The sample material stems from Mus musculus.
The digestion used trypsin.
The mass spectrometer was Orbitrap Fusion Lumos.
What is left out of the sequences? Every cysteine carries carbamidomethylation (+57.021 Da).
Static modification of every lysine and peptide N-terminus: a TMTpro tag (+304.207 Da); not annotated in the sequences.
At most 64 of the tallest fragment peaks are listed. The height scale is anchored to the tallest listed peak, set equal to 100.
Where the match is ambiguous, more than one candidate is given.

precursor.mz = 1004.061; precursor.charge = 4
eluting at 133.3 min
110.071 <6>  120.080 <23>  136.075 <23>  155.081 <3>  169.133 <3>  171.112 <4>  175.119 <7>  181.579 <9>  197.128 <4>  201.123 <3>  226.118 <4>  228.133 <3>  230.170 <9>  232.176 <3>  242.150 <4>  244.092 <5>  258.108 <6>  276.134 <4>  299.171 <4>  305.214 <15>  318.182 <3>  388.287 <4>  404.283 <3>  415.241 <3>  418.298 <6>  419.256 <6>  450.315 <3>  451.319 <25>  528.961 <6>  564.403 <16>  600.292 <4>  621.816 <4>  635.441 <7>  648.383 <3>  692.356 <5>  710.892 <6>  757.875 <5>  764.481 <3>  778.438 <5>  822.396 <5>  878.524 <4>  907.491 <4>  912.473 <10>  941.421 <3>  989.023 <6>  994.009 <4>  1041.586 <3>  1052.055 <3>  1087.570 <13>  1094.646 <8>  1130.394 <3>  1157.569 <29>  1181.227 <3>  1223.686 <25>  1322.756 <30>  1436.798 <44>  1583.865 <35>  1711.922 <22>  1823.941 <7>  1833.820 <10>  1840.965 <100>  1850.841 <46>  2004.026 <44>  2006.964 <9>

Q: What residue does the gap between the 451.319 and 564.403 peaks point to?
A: The gap equals 113.084 and corresponds to leucine or isoleucine (L/I), which has a residue mass of 113.084.

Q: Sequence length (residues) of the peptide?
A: A total of 27 residues.

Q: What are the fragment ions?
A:
b(10)	1840.965
b(11)	2004.026
b(7)	1436.798
b(8)	1583.865
b(6)	1322.756
b(5)	1223.686
y(1)	451.319
imm. Y	136.075
imm. F	120.080
b(9)	1711.922
y(2)	564.403
intact tag	305.214
b(13)++	1087.570
b(10)-NH3++	912.473
b(4)	1094.646
b(10)-NH3	1823.941
y(3)	635.441
QE internal	258.108
b(1)	419.256
DQ internal	244.092
VA internal	171.112
LGA internal	242.150
y(5)	878.524
b(11)-NH3++	994.009
FQ internal	276.134
b(12)++	1052.055
y(4)	764.481
VAF internal	318.182
y(6)	1041.586

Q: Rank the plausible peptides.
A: NKDQEVNFQEYVAFLGALALIYNEALK
Reliability: near certain, 99%
Runners-up: nothing close

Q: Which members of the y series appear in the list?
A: y1, y2, y3, y4, y5 and y6.

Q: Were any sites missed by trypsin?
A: Yes, 1; the enzyme did not cut after K2.

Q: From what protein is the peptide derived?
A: Protein S100-A6 (S100a6, P14069), residues 63 to 89.